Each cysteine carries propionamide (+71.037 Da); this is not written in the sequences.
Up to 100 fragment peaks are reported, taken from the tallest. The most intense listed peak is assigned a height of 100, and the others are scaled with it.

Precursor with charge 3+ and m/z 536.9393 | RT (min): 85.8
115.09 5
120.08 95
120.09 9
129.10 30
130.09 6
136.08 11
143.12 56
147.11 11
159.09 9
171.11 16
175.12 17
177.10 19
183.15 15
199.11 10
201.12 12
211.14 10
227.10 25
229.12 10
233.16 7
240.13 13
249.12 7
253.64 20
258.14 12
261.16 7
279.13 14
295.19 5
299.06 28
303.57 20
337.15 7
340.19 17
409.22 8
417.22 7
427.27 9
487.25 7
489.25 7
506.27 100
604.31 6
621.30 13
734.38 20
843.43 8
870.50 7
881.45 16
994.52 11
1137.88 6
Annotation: {"Imm-F": 120.08, "Imm-Y": 136.08, "a2": 143.12, "b2": 171.11, "y1": 175.12, "internal PE-CO": 199.11, "internal IS": 201.12, "internal PE": 227.10, "internal LD": 229.12, "internal LF-CO": 233.16, "b3-H2O": 240.13, "y4++": 253.64, "b3": 258.14, "internal LF": 261.16, "internal PEL": 340.19, "y3": 409.22, "internal PELF": 487.25, "y4-NH3": 489.25, "y4": 506.27, "y5": 621.30, "y6": 734.38, "y7": 881.45, "y8": 994.52}
Candidate: GISMPELFLDPAYR
How sure: 99%
Mods: none; Formula: C74H113N17O21S; Theoretical neutral mass: 1607.8018 Da; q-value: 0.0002; Protein's organism: Bos taurus; Precursor neutral mass: 1607.796 Da

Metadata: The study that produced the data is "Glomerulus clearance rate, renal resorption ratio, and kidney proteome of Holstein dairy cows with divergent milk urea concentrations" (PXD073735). The analysed material came from Bos taurus. Sample conditions: strain: German Holstein; material: kidney cortex and medulla; medium: total mixed ration, 15% crude protein. Digestion: trypsin. Acquisition was done on Q Exactive HF.